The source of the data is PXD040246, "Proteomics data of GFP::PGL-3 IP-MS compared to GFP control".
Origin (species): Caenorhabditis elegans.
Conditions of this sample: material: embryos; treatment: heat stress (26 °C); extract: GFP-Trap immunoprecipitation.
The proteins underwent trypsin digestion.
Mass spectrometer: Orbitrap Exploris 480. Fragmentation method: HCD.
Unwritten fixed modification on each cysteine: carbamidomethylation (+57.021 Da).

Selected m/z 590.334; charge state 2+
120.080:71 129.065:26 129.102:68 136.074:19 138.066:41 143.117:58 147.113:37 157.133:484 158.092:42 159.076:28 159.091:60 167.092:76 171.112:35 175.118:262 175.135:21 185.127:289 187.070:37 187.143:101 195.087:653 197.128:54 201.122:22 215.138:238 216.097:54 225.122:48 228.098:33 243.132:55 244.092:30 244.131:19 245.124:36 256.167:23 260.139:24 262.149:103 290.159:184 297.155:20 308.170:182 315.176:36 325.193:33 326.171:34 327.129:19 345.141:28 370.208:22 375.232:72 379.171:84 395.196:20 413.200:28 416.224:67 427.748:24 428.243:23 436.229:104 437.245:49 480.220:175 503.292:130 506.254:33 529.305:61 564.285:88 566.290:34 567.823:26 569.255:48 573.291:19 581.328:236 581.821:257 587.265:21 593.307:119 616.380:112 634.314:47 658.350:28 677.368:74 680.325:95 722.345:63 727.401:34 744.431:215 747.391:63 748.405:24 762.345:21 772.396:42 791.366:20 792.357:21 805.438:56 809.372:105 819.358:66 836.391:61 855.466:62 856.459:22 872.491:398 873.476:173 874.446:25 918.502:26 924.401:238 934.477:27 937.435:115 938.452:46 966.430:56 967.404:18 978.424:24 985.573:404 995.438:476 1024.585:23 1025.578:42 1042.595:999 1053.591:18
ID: HGLQQIQLSR
Match confidence: confident, 99%
Mods: none
Calculated mass: 1178.6520 Da
Share of listed intensity explained: 51%
Bonds covered: 9 of 9
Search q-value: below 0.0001
Source protein: GATA-type domain-containing protein (lin-66, O62020)
Protein positions: 221-230
Protein's organism: Caenorhabditis elegans
Measured neutral mass: 1178.653 Da
Stretches of unproven order: none
What each peak is:
175.12 → y1
262.15 → y2
375.23 → y3
503.29 → y4
616.38 → y5
744.43 → y6
872.49 → y7
985.57 → y8
1042.60 → y9
195.09 → b2
308.17 → b3
436.23 → b4
564.29 → b5
677.37 → b6
918.50 → b8
158.09 → y1-NH3
245.12 → y2-NH3
727.40 → y6-NH3
855.47 → y7-NH3
427.75 → y7-H2O 2+
1024.59 → y9-H2O
1025.58 → y9-NH3
290.16 → b3-H2O
167.09 → a2
581.33 → precursor-H2O 2+
581.82 → precursor-NH3 2+
143.12 → internal GL-CO
171.11 → internal GL
201.12 → internal LS
370.21 → internal LQQ